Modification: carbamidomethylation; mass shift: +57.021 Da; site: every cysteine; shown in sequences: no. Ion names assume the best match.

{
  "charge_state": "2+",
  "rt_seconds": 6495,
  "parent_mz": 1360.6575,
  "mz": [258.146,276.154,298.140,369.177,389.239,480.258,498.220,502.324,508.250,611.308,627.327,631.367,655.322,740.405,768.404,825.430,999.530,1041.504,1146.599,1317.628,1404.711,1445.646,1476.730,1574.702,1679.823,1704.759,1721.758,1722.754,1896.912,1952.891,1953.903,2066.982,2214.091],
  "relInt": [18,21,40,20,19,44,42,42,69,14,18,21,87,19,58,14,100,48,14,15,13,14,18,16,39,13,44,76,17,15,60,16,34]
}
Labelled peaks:
276.154 y2 +EK
389.239 y3 +I
502.324 y4 +L
631.367 y5 +E
999.530 y9
1146.599 y10 +F
1404.711 y12 +EE
1679.823 y15 +GFA
1952.891 y18 +GTD
508.250 b5
655.322 b6 +F
768.404 b7 +L
825.430 b8 +G
1041.504 b10 +TD
1445.646 b14
1574.702 b15 +E
1721.758 b16 +F
258.146 y2-H2O
480.258 a5
627.327 a6
740.405 a7
298.140 int. PEA
369.177 int. PEAA
498.220 int. PEAAE
611.308 int. PEAAEL
1722.754 b16 isotope
Likeliest peptide: AEGLHFLGTDGFAEEFPEAAELIEK (almost certain)
Precursor mass error: -0.5 ppm
Matched intensity: 84%
Backbone bonds with an ion: 13 of 24
Observed mass: 2719.300 Da
Residues whose order the peaks leave open: A1-H5, T9-D10, G11-A13, P17-A20, E24-K25

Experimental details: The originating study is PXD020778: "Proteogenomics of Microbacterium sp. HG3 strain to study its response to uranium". The sample was sourced from Microbacterium sp. The sample: strain: HG3. Enzyme used for proteolysis: trypsin. Data acquired on Q Exactive HF.